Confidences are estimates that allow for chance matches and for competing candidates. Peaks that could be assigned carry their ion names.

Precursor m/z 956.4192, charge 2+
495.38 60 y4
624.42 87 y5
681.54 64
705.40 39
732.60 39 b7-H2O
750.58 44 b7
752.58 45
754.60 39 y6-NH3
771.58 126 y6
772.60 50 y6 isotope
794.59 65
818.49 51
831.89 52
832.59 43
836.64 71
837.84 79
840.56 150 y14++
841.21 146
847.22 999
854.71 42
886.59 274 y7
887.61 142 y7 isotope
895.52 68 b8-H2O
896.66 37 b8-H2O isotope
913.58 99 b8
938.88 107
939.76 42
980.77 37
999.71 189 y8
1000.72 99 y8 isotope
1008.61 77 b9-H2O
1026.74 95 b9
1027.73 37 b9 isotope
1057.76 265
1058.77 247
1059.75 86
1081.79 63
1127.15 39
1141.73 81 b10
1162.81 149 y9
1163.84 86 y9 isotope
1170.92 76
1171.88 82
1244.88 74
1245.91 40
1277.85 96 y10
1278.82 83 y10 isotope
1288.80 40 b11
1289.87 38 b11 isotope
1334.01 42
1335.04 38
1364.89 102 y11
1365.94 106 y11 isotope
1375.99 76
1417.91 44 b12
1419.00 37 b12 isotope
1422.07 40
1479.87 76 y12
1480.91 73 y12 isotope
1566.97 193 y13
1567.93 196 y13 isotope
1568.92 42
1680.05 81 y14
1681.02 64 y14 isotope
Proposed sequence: TMISDSDYLDFENFSK (confident)
PTMs: none | Calculated mass: 1910.8244 Da | Precursor mass error: -0.3 ppm | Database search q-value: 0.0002 | Species: Selaginella moellendorffii | Measured neutral mass: 1910.824 Da | Residues the ladder does not order: T1-M2, N13-K16

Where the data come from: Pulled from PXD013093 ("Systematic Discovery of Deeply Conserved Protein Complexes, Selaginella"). Source species: Selaginella moellendorffii. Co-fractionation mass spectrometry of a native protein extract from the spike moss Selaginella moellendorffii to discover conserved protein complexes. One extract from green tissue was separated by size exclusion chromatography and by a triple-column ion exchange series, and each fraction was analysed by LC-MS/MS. Recorded for this sample: run type: fraction series; material: green tissue; extract: native protein extract, size exclusion chromatography; fraction: SEC fraction 04. Peptides were produced with trypsin as the protease. MS instrument: Orbitrap Fusion Lumos. Expect fragment mass errors of up to 0.5 m/z.